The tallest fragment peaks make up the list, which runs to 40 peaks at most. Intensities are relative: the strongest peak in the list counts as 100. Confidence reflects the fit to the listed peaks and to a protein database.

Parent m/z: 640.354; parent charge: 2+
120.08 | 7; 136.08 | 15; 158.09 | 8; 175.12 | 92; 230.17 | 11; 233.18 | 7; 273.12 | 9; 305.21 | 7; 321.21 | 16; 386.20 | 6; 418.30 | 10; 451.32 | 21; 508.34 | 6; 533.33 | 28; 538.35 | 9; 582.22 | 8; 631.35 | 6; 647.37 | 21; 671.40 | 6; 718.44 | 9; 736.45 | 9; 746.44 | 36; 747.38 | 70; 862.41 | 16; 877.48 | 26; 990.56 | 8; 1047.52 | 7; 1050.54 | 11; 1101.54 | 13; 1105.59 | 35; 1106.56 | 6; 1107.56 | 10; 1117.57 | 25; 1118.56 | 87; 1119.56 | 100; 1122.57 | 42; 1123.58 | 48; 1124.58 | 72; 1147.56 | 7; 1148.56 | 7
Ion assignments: y1+ +R = 175.12, y6+ = 747.38, y7+ +D = 862.41, b1+ +(+304.21)-L = 418.30, b2+ +D = 533.33, b3+ +N = 647.37, b4+ +V = 746.44, b5+ +M = 877.48, b6+ +L = 990.56, b7+ +D = 1105.59, y1-NH3+ = 158.09, y2-NH3+ = 273.12, y3-NH3+ = 386.20, a4+ = 718.44, p-H2O++ = 631.35, tag ion = 305.21
Peptide call: (+304.21)-LDNVMLDR
Conf.: almost certain, 99%
Alternatives: none found
Formula: C48[13C]7H95N13[15N]2O17S; Intensity explained: 41%; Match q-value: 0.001; From protein: Protein kinase C delta type (Prkcd, P28867); Residues: 474-481; Organism: Mus musculus; Neutral mass: 1278.693 Da; Order not fixed by the main ion series: none

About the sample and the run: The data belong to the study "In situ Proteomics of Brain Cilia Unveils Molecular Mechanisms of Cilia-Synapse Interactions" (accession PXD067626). The sample analysed here came from Mus musculus. Sample details: extract: streptavidin-enriched biotinylated proteins; fraction: fraction 4. Proteolysis: trypsin. Fragmentation | HCD.